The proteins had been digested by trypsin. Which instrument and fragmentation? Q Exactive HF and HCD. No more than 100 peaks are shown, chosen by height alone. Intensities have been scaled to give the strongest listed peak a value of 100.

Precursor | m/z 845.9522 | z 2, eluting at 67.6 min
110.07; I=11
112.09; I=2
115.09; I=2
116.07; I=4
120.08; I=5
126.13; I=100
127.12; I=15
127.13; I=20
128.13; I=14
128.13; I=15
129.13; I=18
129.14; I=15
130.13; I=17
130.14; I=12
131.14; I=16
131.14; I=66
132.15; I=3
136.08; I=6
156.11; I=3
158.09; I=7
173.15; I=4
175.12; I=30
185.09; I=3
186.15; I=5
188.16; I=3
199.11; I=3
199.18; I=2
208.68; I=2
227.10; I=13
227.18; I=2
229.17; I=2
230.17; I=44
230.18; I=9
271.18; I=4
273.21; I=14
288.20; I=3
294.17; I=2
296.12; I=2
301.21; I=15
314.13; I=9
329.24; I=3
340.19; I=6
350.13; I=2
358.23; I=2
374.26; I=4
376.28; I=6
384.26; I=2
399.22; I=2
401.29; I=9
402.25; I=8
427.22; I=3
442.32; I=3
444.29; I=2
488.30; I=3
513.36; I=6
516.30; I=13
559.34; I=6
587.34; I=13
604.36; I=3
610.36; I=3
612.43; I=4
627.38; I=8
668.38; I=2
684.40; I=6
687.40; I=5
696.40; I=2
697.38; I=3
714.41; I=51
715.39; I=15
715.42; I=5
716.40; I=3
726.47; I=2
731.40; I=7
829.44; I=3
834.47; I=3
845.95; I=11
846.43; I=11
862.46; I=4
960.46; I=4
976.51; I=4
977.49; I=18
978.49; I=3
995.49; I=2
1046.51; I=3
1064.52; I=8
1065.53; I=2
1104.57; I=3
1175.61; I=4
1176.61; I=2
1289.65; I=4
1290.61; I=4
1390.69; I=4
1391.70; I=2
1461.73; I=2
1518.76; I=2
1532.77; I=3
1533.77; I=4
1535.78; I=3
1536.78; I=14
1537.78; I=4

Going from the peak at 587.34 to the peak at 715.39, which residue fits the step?
Here the gap is 128.05, a match for glutamine (Q) with its residue mass of 128.06.

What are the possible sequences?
{"[TMT6plex]-ATNAQFDSPEILR": 0.99}

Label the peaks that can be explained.
175.12: y1
288.20: y2
401.29: y3
627.38: y5
714.41: y6
829.44: y7
976.51: y8
1104.57: y9
1175.61: y10
1289.65: y11
1390.69: y12
301.21: b1
402.25: b2
516.30: b3
587.34: b4
715.39: b5
862.46: b6
977.49: b7
1064.52: b8
1290.61: b10
158.09: y1-NH3
271.18: y2-NH3
384.26: y3-NH3
610.36: y5-NH3
696.40: y6-H2O
697.38: b5-H2O
960.46: b7-NH3
1046.51: b8-H2O
273.21: a1
374.26: a2
488.30: a3
559.34: a4
687.40: a5
834.47: a6
845.95: precursor²⁺
185.09: int(SP)
199.11: int(PE-CO)
199.18: int(IL-CO)
227.10: int(PE)
227.18: int(IL)
296.12: int(SPE-H2O)
314.13: int(SPE)
340.19: int(PEI)
350.13: int(FDS)
427.22: int(SPEI)
112.09: imm. R-NH3
120.08: imm. F
230.17: intact tag
126.13: reporter ion
127.12: reporter ion
127.13: reporter ion
128.13: reporter ion
128.13: reporter ion
129.13: reporter ion
129.14: reporter ion
130.13: reporter ion
130.14: reporter ion
131.14: reporter ion
131.14: reporter ion
132.15: reporter ion isotope
715.42: y6 isotope
716.40: b5 isotope
978.49: b7 isotope
1065.53: b8 isotope
1176.61: y10 isotope
1391.70: y12 isotope

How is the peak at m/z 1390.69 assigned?
It is y12 at m/z 1390.69: the last 12 residues (TNAQFDSPEILR), charge 1+.

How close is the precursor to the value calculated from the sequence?
Since the calculated m/z is 845.9517, the error works out to +0.6 ppm.

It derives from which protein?
Gamma-tubulin complex component 3 (TUBGCP3, Q96CW5), residues 607 to 619.